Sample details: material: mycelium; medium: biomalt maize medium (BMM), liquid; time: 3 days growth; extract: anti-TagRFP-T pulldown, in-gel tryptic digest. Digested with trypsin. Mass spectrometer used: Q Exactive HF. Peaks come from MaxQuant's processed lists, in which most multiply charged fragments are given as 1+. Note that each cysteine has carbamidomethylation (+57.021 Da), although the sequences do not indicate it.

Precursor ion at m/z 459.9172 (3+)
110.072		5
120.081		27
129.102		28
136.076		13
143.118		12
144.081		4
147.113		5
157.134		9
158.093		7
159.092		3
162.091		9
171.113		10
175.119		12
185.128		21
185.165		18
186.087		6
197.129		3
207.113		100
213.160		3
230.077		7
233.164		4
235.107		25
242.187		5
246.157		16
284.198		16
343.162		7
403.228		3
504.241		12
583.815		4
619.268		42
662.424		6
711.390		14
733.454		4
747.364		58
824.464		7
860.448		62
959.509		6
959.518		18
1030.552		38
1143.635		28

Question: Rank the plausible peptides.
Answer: SFLAVLKDEEAR [almost certain, 99%]

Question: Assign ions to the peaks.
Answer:
| m/z | ion |
|---|---|
| 120.081 | F immonium |
| 143.118 | internal-AV-CO |
| 157.134 | internal-LA-CO |
| 158.093 | y1-NH3 |
| 171.113 | internal-AV |
| 175.119 | y1 |
| 185.128 | internal-LA |
| 185.165 | internal-VL-CO |
| 207.113 | a2 |
| 213.160 | internal-VL |
| 235.107 | b2 |
| 242.187 | internal-LK |
| 246.157 | y2 |
| 284.198 | internal-LAV |
| 504.241 | y4 |
| 619.268 | y5 |
| 747.364 | y6 |
| 860.448 | y7 |
| 959.518 | y8 |
| 1030.552 | y9 |
| 1143.635 | y10 |